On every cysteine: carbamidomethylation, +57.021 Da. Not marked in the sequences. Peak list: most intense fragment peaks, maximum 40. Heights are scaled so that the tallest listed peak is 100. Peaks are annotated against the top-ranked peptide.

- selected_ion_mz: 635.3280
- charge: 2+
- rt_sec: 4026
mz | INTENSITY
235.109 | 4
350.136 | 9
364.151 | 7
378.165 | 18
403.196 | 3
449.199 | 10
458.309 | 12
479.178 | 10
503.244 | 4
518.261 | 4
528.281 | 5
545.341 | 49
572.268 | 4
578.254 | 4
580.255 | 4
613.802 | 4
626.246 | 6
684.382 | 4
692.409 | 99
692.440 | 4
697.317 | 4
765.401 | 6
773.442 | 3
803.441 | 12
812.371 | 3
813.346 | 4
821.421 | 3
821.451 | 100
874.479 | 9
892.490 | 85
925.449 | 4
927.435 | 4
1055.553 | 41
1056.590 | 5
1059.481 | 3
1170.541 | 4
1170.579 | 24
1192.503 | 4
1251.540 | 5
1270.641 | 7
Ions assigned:
458.309 → y4
545.341 → y5 +S
692.409 → y6 +F
821.451 → y7 +E
892.490 → y8 +A
1055.553 → y9 +Y
528.281 → y9(2+)
1170.579 → y10 +D
378.165 → b3 +VDY
449.199 → b4 +A
803.441 → y7-H2O
874.479 → y8-H2O
235.109 → internal YA
350.136 → internal DYA
364.151 → internal YAE
479.178 → internal DYAE
Best candidate: VDYAEFSALVR 0.99
Molecular formula: C58H88N14O18 | Calculated mass: 1268.6401 Da | Bond coverage: 7 of 10 | Observed mass: 1268.641 Da | Residues the ladder does not order: A8-R11

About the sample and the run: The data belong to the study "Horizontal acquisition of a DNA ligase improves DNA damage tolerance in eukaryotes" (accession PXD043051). The origin of the sample is Adineta vaga. Bdelloid rotifer Adineta vaga was exposed to X-ray radiation and its soluble proteome was compared with non-irradiated animals at several times after irradiation. The aim was to find proteins induced by ionizing radiation, such as a horizontally acquired DNA ligase. Recorded for this sample: material: whole animal soluble protein extract. The proteins were cleaved with trypsin. These spectra were measured on timsTOF Pro.